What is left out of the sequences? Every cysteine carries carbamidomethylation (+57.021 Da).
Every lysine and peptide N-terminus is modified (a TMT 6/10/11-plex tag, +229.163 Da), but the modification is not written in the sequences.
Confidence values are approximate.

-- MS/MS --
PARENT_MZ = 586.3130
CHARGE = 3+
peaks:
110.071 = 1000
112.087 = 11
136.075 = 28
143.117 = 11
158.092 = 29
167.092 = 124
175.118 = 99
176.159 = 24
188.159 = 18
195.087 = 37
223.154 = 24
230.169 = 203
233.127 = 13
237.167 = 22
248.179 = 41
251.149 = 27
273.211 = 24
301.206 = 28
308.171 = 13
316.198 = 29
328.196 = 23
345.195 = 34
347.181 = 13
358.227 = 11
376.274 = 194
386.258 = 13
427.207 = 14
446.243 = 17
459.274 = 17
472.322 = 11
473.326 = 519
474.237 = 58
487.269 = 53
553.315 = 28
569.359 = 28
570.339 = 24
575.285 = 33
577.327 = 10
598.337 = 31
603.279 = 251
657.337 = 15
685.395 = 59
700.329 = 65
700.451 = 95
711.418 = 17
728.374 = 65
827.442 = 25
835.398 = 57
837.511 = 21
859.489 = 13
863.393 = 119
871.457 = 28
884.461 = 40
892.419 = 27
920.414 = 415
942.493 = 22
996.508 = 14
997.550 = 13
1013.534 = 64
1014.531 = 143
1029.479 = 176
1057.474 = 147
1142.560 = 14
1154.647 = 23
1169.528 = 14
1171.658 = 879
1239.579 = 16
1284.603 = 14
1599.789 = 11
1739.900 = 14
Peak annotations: y(1) = 376.274 | y(2) = 473.326 | y(2)²⁺ = 237.167 | y(4) = 700.451 | y(5) = 837.511 | y(8) = 1154.647 | b(1) = 345.195 | b(2) = 474.237 | b(3) = 603.279 | b(4) = 700.329 | b(5) = 863.393 | b(6) = 920.414 | b(7) = 1057.474 | b(9) = 1284.603 | y(3)-H2O = 569.359 | y(3)-NH3 = 570.339 | a(2) = 446.243 | a(3) = 575.285 | a(5) = 835.398 | a(6) = 892.419 | a(7) = 1029.479 | internal GH-CO = 167.092 | internal GH = 195.087 | internal HL-CO = 223.154 | internal HL = 251.149 | internal GHL = 308.171 | imm H = 110.071 | imm Y = 136.075 | tag ion = 230.169
What it could be:
* DEEPYGHLNPK | confident
Modified residues: only the fixed ones
Elemental formula: C73[13C]8H123N17[15N]2O24
Calculated monoisotopic mass: 1755.9197 Da
Bond coverage: 9 of 10
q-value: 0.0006
From protein: Phosphatidylinositol 4-kinase type 2 (NEMVEDRAFT_v1g123184, A7SM03)
Observed mass: 1755.917 Da

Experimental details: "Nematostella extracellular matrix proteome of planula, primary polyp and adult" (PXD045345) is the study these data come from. Derived from Nematostella vectensis. The sample: material: decellularized mesoglea (extracellular matrix). Proteolysis was carried out with trypsin. The instrument was Q Exactive.